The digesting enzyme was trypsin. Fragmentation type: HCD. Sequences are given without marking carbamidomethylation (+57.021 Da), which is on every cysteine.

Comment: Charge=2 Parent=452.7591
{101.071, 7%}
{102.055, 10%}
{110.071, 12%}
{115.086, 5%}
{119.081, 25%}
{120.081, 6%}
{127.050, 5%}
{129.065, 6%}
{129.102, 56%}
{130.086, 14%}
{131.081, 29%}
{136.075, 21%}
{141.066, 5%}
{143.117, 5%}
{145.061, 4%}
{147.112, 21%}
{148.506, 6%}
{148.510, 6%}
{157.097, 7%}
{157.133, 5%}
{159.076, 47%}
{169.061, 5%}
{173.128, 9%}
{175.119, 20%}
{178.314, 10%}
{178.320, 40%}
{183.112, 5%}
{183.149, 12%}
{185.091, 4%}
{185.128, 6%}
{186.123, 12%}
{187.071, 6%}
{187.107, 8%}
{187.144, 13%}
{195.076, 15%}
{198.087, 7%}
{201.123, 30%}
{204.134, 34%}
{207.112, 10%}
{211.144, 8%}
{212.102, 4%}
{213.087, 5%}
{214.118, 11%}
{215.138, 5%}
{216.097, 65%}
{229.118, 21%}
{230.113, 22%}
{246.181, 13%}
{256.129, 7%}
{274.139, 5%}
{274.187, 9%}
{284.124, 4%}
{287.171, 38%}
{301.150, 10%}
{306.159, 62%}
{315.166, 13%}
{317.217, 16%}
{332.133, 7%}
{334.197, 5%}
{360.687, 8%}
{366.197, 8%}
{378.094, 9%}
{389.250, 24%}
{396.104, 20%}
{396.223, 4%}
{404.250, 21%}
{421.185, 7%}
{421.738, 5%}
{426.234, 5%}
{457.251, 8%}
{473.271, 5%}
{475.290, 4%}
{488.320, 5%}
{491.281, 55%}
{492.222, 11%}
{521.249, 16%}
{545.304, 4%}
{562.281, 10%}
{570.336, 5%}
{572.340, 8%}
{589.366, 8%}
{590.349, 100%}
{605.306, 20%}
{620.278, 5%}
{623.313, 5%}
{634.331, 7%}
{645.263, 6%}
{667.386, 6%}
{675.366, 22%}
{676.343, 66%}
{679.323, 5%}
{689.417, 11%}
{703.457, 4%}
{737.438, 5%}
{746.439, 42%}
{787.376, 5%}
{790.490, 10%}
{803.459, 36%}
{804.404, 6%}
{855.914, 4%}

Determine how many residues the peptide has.
The peptide is 10 residues long.

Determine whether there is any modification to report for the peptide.
Negative.

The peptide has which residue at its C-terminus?
Lysine, written K.

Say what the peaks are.
590.35 y6, 216.10 b3, 129.10 y1-18, 491.28 y5, 159.08 b2, 746.44 y8, 287.17 a4, 803.46 y9, 204.13 y2, 131.08 a2, 404.25 y4, 147.11 y1, 317.22 y3, 130.09 y1-17, 315.17 b4, 186.12 y2-18, 689.42 y7, 214.12 internal-GGV, 572.34 y6-18, 187.11 y2-17, 256.13 internal-VSS-18, 198.09 b3-18, 274.14 internal-VSS, 141.07 b2-18, 473.27 y5-18, 396.22 b5-18

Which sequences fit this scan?
1. TGGVVSSLGK - 0.99

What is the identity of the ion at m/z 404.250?
For m/z 404.250, the assignment is y4: the last 4 residues (SLGK), charge 1+.

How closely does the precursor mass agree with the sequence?
The calculated m/z is 452.7585, so the error is +1.2 ppm.

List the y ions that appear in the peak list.
y1, y2, y3, y4, y5, y6, y7, y8 and y9.

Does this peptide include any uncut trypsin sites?
None present.